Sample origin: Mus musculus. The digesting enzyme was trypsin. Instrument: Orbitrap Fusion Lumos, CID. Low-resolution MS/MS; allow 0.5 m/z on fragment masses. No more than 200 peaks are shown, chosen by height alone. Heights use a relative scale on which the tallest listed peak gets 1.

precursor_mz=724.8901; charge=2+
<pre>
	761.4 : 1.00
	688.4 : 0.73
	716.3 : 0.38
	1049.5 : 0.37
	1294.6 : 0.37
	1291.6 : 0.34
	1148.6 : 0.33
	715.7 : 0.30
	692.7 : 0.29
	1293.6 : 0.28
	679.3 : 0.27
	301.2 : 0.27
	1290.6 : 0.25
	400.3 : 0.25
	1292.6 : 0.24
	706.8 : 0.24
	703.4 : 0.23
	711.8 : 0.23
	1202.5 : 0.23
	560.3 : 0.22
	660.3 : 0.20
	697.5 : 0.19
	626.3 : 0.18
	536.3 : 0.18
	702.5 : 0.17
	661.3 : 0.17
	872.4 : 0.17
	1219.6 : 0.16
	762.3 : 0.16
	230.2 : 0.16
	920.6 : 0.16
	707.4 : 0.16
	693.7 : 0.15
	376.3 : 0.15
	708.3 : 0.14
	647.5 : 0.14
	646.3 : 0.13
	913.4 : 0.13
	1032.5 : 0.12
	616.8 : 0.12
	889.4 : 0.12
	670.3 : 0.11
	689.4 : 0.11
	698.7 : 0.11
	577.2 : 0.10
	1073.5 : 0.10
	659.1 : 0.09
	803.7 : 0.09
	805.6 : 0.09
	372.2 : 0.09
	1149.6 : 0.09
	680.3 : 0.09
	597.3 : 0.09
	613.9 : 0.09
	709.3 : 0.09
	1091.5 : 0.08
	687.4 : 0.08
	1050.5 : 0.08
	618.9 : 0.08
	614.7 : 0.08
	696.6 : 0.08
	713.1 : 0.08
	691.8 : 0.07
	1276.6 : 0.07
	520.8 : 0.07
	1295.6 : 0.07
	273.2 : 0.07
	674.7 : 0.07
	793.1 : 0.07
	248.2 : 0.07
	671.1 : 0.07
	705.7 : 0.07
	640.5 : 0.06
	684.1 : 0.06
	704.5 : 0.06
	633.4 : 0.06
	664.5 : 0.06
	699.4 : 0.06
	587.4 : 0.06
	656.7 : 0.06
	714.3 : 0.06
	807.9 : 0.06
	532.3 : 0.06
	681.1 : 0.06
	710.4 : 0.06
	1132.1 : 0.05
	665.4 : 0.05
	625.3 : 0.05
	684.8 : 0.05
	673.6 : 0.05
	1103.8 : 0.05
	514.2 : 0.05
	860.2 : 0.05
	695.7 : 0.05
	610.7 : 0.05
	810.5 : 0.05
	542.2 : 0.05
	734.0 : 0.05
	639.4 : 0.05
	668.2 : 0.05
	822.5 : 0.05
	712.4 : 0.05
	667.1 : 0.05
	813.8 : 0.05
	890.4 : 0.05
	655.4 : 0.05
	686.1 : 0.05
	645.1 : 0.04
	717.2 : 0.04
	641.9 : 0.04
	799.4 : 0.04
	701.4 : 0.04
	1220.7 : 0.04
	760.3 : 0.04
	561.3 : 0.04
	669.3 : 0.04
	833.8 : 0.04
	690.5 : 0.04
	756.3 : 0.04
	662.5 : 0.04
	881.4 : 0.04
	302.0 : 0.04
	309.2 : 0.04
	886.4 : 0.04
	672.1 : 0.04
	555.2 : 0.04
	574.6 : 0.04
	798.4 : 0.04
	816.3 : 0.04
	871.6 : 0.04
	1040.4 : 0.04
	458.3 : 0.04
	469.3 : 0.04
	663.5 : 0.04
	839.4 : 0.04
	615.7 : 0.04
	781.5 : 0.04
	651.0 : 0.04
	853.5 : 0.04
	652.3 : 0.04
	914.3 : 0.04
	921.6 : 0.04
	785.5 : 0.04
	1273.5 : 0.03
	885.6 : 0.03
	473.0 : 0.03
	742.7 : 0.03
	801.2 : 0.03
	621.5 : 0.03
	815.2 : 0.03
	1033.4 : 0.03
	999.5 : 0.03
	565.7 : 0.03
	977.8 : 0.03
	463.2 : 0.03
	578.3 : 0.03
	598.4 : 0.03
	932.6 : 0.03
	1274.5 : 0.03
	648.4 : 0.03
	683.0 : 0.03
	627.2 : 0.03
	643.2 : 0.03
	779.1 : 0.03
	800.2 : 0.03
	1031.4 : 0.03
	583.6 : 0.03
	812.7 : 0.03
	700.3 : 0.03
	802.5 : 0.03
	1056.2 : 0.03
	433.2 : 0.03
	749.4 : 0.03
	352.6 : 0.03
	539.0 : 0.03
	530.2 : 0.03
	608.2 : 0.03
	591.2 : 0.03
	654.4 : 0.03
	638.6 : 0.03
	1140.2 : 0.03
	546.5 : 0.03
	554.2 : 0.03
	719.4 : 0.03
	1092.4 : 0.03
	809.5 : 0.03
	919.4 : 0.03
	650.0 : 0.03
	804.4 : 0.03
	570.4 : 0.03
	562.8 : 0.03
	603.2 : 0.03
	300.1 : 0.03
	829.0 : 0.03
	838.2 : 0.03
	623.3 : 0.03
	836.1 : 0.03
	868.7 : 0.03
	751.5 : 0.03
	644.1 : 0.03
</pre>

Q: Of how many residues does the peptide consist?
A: 8 residues.

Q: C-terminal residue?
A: Lysine (K).

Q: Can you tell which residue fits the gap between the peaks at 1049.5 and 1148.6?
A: The peaks are 99.1 apart, matching valine (V) with residue mass 99.1.

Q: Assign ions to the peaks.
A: 376.3 y1 +K[+229.1629], 536.3 y2 +C[+57.0215], 664.5 y3 +Q, 761.4 y4 +P, 889.4 y5 +Q, 1049.5 y6 +C[+57.0215], 1148.6 y7 +V, 301.2 b1 +[+229.1629]-A, 400.3 b2 +V, 560.3 b3 +C[+57.0215], 688.4 b4 +Q, 913.4 b6 +PQ, 1073.5 b7 +C[+57.0215], 646.3 y3-H2O, 872.4 y5-NH3, 1032.5 y6-NH3, 670.3 b4-H2O, 273.2 a1, 372.2 a2, 532.3 a3, 660.3 a4, 716.3 precursor-H2O++, 561.3 b3 M+1, 689.4 b4 M+1, 762.3 y4 M+1, 890.4 y5 M+1, 914.3 b6 M+1, 1033.4 y6-NH3 M+1, 1050.5 y6 M+1, 1149.6 y7 M+1

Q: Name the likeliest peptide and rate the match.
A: [+229.1629]-AVC[+57.0215]QPQC[+57.0215]K[+229.1629]
Probability correct: 0.99

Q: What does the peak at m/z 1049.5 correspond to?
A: The ion at m/z 1049.5 is y6, corresponding to the last 6 residues (CQPQCK), charge 1+.